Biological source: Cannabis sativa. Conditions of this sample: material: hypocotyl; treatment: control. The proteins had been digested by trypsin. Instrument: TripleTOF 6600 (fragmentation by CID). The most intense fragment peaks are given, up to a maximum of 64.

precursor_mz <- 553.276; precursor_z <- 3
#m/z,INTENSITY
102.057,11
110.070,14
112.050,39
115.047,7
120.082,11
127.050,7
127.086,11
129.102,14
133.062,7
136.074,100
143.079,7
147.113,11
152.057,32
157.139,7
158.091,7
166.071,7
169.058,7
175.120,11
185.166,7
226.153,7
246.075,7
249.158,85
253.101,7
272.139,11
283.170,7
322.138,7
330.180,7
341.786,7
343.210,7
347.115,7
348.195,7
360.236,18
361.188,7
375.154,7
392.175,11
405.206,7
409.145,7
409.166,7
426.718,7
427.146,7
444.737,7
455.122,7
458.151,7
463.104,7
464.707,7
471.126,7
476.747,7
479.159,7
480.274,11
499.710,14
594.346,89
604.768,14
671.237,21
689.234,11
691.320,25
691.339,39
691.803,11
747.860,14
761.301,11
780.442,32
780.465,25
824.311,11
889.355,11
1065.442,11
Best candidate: YIDSDHFSVPHGKR
Confidence in the match: strong, 90%
Calculated monoisotopic mass: 1656.8009 Da
Intensity explained: 45%
Bond coverage: 6 of 13
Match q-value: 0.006
Measured neutral mass: 1656.806 Da
Order not shown by the fragments: Y1-I2, S4-F7, S8-V9, P10-H11, G12-K13
Assigned peaks: 175.120 [y(1) +R], 360.236 [y(3) +GK], 594.346 [y(5) +PH], 780.442 [y(7) +SV], 691.339 [y(12)(2+)], 392.175 [b(3) +YID], 158.091 [y(1)-NH3], 343.210 [y(3)-NH3], 480.274 [y(4)-NH3], 249.158 [a(2)], 110.070 [imm(H)], 120.082 [imm(F)], 136.074 [imm(Y)]